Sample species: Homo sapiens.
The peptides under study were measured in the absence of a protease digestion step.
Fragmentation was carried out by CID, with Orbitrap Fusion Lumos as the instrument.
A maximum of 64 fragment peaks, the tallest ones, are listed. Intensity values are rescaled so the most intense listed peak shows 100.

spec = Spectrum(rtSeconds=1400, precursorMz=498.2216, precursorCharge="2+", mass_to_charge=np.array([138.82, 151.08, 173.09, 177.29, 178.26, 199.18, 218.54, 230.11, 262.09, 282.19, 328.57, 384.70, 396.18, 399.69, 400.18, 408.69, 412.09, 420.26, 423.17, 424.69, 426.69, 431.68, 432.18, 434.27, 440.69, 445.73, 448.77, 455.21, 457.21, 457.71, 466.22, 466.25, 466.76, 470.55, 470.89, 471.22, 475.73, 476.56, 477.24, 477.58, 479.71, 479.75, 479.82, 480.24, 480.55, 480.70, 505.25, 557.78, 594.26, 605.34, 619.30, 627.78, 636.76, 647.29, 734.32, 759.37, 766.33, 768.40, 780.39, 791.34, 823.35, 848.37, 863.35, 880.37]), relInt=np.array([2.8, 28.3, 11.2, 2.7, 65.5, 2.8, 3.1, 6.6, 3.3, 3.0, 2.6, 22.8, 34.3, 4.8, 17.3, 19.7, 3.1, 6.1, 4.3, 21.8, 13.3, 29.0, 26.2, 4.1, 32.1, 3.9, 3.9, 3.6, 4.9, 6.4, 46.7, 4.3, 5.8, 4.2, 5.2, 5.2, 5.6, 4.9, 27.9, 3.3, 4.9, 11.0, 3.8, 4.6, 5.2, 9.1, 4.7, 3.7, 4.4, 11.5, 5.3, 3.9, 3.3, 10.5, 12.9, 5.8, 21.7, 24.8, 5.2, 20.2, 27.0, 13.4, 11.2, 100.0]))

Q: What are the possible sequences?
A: FGGSRNM(+15.99)GGP, 0.99

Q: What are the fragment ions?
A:
y2: 173.09
y3: 230.11
y6: 647.29
y7: 734.32
y8: 791.34
y8(2+): 396.18
y9: 848.37
y9(2+): 424.69
b5: 505.25
b6: 619.30
b7: 766.33
b8: 823.35
b9: 880.37
b9(2+): 440.69
b9-NH3: 863.35
b9-H2O(2+): 431.68
b9-NH3(2+): 432.18
prec-CH4SO(2+): 466.22
internal NM(+15.99): 262.09

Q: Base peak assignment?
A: The ion b9 accounts for m/z 880.37: the first 9 residues (FGGSRNMGG), charge 1+.

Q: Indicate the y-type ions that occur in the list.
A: y2, y3, y6, y7, y8 and y9.